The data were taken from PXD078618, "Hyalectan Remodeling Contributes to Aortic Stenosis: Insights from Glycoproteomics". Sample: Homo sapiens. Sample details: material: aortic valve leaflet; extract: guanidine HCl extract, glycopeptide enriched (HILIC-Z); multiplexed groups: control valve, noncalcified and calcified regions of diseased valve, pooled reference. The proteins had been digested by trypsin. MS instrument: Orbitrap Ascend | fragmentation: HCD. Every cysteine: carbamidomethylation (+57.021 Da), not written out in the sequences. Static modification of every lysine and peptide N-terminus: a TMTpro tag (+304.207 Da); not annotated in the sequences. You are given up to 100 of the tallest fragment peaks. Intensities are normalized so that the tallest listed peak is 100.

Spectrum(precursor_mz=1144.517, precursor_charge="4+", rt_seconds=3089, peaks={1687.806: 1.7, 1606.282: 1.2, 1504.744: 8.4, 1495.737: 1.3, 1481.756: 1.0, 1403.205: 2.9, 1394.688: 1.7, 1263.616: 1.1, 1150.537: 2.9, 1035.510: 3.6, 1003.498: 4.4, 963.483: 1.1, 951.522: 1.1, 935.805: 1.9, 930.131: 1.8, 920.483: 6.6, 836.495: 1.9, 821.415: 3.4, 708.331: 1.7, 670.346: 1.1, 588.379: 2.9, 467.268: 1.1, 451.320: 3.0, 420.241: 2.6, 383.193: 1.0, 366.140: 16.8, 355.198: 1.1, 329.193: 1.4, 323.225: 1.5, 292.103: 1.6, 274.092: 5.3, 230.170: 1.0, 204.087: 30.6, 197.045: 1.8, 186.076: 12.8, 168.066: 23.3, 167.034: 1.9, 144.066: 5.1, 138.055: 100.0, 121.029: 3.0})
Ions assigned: 451.32 -> y1, 588.38 -> y2, 836.50 -> y4, 951.52 -> y5, 420.24 -> b1, 708.33 -> b3, 821.42 -> b4, 920.48 -> b5, 1035.51 -> b6, 1150.54 -> b7, 1263.62 -> b8, 138.06 -> HexNAc fragment oxonium, 144.07 -> HexNAc fragment oxonium, 168.07 -> HexNAc-2H2O oxonium, 186.08 -> HexNAc-H2O oxonium, 204.09 -> HexNAc oxonium, 366.14 -> HexHexNAc oxonium, 935.81 -> Y0³⁺, 1003.50 -> Y1³⁺, 1403.21 -> Y0²⁺, 1504.74 -> Y1²⁺, 1606.28 -> Y2²⁺
Potential peptides:
- DQCIVDDITYNVNDTFHK with an N-glycan of about 1769 Da, composition not settled, taking the precursor as the M+1 isotope peak, 90%
Neutral mass: 4574.039 Da